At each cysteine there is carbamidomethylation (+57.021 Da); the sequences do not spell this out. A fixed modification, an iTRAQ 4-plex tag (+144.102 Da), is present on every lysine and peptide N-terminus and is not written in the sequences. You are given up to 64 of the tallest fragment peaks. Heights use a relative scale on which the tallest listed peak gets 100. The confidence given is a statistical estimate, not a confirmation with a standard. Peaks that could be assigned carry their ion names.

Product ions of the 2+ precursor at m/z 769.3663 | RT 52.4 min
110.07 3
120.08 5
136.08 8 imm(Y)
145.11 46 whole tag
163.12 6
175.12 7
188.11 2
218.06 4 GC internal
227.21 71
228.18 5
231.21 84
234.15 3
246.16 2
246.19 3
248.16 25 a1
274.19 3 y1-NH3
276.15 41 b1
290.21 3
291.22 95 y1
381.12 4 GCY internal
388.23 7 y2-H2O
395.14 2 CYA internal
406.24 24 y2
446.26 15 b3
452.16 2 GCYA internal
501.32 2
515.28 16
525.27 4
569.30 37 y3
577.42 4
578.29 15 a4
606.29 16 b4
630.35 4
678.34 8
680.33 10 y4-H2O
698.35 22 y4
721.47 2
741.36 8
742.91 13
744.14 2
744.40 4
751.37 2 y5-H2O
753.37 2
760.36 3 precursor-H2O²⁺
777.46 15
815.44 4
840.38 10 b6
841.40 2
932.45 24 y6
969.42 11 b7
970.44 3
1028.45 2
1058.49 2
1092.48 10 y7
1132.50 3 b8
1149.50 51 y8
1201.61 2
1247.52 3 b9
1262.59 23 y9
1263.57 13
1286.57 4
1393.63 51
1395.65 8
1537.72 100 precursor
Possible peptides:
1) MIGCYAEYDK, 99%
Calculated mass: 1536.7196 Da | Error: -1.0 ppm | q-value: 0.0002 | From protein: DNA 3'-5' helicase (NGO_1757, Q5F609) | Location: 173-182 | Species: Neisseria gonorrhoeae | Order taken from the database: Y5-A6

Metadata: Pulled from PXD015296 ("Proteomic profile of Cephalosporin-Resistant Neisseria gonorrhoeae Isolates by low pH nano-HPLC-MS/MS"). The sample comes from Neisseria gonorrhoeae. Sample details: material: cells; medium: GC agar; time: 20 h growth; extract: whole-cell lysate, tryptic peptides; itraq channels: reference strain ATCC 49226 (114) and three cephalosporin-resistant clinical isolates (115, 116, 117). Protease used: trypsin. Instrument = Q Exactive.